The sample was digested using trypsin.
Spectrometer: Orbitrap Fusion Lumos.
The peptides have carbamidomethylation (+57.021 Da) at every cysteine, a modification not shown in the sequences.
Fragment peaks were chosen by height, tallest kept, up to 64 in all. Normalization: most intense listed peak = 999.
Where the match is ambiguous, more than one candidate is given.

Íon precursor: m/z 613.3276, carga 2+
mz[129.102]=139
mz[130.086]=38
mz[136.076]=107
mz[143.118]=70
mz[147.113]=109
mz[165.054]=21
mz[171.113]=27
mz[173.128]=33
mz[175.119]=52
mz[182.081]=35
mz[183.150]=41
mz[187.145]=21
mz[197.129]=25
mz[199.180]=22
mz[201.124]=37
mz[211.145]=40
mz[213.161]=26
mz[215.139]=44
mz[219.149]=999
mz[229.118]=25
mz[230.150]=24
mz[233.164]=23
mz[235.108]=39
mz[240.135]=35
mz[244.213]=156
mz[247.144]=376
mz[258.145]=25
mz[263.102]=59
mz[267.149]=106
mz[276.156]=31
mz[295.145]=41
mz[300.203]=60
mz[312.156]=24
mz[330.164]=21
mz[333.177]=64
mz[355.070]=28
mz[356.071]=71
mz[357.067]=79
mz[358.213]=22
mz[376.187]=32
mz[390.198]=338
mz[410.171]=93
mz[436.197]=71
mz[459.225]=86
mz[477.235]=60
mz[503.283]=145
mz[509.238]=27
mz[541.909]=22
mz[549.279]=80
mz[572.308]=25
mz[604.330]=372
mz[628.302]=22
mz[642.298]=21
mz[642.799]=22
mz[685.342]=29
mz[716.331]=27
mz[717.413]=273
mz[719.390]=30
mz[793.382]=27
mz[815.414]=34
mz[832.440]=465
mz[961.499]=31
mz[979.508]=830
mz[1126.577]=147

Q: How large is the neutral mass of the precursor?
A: From (m/z − 1.00728) × 2 we get 1224.641 Da.

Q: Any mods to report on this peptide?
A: Modifications to report: none.

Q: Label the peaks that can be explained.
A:
129.10,y1-H2O
130.09,y1-NH3
143.12,int. IG-CO
147.11,y1
171.11,int. IG
187.15,int. IT-CO
197.13,int. IT-H2O
201.12,int. DI-CO
215.14,int. IT
219.15,a2
229.12,int. DI
235.11,int. FD-CO
247.14,b2
258.15,y2-H2O
263.10,int. FD
267.15,int. FF-CO
276.16,y2
295.15,int. FF
312.16,int. DIT-H2O
330.16,int. DIT
333.18,y3
376.19,int. FDI
390.20,y4
410.17,int. FFD
477.24,int. FDIT
503.28,y5
509.24,b4
604.33,y6
717.41,y7
815.41,y8-NH3
832.44,y8
961.50,y9-H2O
979.51,y9
1126.58,y10

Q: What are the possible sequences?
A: VFFDITIGGEK
Estimated confidence: 99%
Other candidates: none